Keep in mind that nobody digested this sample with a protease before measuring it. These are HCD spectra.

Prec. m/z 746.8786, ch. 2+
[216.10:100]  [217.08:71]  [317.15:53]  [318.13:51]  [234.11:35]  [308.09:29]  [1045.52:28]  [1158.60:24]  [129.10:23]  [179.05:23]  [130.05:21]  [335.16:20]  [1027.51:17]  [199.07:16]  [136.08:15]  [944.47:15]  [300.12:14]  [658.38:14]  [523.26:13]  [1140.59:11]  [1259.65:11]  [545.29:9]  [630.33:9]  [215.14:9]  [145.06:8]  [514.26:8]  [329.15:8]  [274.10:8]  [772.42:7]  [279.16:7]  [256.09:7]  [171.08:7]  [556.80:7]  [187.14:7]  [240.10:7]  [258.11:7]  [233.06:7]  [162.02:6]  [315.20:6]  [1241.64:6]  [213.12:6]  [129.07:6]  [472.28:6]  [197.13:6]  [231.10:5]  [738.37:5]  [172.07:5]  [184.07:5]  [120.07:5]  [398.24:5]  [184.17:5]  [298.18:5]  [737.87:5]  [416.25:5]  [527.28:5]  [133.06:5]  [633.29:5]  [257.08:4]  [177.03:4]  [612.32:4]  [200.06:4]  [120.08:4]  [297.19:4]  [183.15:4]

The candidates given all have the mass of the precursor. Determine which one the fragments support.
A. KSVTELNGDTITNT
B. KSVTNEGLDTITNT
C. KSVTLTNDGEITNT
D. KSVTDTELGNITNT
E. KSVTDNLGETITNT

The answer is A.

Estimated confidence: 99%
Fragment assignments: 120.07: y1, 234.11: y2, 335.16: y3, 315.20: b3, 416.25: b4, 545.29: b5, 658.38: b6, 772.42: b7, 944.47: b9, 1045.52: b10, 523.26: b10^2+, 1158.60: b11, 1259.65: b12, 630.33: b12^2+, 216.10: y2-H2O, 217.08: y2-NH3, 317.15: y3-H2O, 318.13: y3-NH3, 297.19: b3-H2O, 298.18: b3-NH3, 398.24: b4-H2O, 527.28: b5-H2O, 1027.51: b10-H2O, 514.26: b10-H2O^2+, 1140.59: b11-H2O, 1241.64: b12-H2O, 737.87: prec-H2O^2+, 738.37: prec-NH3^2+, 172.07: internal-NG, 187.14: internal-TI-CO, 197.13: internal-TI-H2O, 215.14: internal-TI, 231.10: internal-TE, 256.09: internal-GDT-H2O, 274.10: internal-GDT